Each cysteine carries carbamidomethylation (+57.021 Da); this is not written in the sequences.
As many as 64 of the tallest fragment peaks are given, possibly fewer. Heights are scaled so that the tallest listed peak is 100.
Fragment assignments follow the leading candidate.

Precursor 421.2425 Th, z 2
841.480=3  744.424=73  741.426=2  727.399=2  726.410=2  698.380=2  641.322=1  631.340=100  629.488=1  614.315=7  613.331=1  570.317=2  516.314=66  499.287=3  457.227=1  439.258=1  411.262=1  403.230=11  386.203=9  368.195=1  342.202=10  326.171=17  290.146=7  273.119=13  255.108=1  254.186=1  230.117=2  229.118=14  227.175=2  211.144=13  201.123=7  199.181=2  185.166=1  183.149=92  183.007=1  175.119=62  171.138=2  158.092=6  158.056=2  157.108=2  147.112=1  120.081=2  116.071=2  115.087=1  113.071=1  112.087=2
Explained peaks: 112.087 = Imm-R-NH3, 157.108 = y1-H2O, 158.092 = y1-NH3, 175.119 = y1, 183.149 = a2, 199.181 = int. LL-CO, 201.123 = int. LD-CO, 211.144 = b2, 227.175 = int. LL, 229.118 = int. LD, 273.119 = y2-NH3, 290.146 = y2, 326.171 = b3, 342.202 = int. LDL, 386.203 = y3-NH3, 403.230 = y3, 411.262 = a4, 439.258 = b4, 457.227 = int. DLLD, 499.287 = y4-NH3, 516.314 = y4, 613.331 = y5-H2O, 614.315 = y5-NH3, 631.340 = y5, 726.410 = y6-H2O, 727.399 = y6-NH3, 744.424 = y6, 841.480 = prec
Possible peptides: {"PLDLLDR": "99%"}
PTMs: none
Calculated monoisotopic mass: 840.4705 Da
Explained intensity: 95%
Cleavages seen: 6 of 6
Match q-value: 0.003
Neutral mass: 840.470 Da

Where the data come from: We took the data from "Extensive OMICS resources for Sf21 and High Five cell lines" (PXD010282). The study's record names Spodoptera frugiperda and Trichoplusia ni. Sample details: strain: Sf21; material: cells; extract: tryptic peptides, high pH reversed-phase prefractionated; method: MaxQuant Andromeda peak list, HCD FTMS. The proteins underwent trypsin digestion. Fragment m/z values are singly charged equivalents where a charge could be assigned, and as recorded otherwise.